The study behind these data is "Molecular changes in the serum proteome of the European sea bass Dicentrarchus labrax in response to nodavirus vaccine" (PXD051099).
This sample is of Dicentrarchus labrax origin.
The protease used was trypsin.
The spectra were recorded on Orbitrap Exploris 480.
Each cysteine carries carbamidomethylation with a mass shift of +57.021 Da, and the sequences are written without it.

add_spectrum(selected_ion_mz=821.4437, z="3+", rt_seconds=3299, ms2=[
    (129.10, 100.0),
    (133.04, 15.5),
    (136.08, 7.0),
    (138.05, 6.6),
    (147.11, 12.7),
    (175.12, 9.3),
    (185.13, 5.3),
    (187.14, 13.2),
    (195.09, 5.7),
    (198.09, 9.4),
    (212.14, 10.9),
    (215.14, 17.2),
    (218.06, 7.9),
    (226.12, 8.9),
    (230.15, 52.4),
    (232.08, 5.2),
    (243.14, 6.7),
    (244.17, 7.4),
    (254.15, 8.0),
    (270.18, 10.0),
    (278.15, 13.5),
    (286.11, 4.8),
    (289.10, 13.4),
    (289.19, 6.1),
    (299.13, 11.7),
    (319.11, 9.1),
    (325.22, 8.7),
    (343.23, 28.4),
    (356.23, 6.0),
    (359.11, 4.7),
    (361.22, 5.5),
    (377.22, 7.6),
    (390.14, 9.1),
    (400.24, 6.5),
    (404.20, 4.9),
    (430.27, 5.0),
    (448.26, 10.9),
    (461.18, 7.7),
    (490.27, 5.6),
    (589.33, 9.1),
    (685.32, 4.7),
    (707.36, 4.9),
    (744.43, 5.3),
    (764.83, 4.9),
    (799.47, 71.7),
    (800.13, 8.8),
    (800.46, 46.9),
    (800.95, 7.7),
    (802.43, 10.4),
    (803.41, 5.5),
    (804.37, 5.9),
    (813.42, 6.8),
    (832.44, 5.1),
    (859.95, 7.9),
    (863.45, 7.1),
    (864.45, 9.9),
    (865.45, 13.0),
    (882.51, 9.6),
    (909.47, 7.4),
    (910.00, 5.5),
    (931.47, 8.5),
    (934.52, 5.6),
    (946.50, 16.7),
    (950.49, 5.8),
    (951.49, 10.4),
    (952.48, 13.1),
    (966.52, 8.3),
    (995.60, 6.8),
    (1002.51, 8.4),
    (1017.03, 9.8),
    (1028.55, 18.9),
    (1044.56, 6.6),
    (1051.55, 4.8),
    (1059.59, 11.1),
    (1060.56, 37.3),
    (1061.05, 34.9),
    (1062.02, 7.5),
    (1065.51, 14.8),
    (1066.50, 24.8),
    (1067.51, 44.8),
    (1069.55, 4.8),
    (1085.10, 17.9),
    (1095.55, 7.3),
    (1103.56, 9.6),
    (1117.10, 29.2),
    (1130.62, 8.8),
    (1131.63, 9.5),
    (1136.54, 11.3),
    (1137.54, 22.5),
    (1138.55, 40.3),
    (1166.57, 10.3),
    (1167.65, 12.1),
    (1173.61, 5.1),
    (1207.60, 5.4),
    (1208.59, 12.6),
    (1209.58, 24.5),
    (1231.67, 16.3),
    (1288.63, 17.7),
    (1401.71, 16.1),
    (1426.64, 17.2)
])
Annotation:
  175.12 y1 +R
  361.22 y3 +SV
  490.27 y4 +E
  589.33 y5 +V
  799.47 y7 +PI
  400.24 y7++
  946.50 y8 +M[Oxidation]
  1059.59 y9 +L
  1130.62 y10 +A
  859.95 y15++
  966.52 y17++ +NV
  1017.03 y18++ +T
  1060.56 y19++ +S
  1117.10 y20++ +I
  230.15 b2 +TK
  343.23 b3 +I
  430.27 b4 +S
  744.43 b7 +TNV
  1002.51 b9 +EE
  1103.56 b10 +T
  1231.67 b11 +K
  832.44 b15++
  1051.55 b19++
  882.51 y8-CH4SO
  995.60 y9-CH4SO
  1028.55 y19-CH4SO++
  1085.10 y20-CH4SO++
  212.14 b2-H2O
  325.22 b3-H2O
  1131.63 y10 iso1
Proposed sequence: TKISTNVEETKTALM[Oxidation]PIVESVR
Reliability: secure, 99%
Formula: C105H184N28O37S
Error: -0.2 ppm
Share of listed intensity explained: 34%
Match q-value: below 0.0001
From protein: Apolipoprotein A-I (LOC127362115, A0A8P4GDQ8)
Organism: Dicentrarchus labrax
Residues the ladder does not order: T1-K2, N6-V7, P16-I17, S20-V21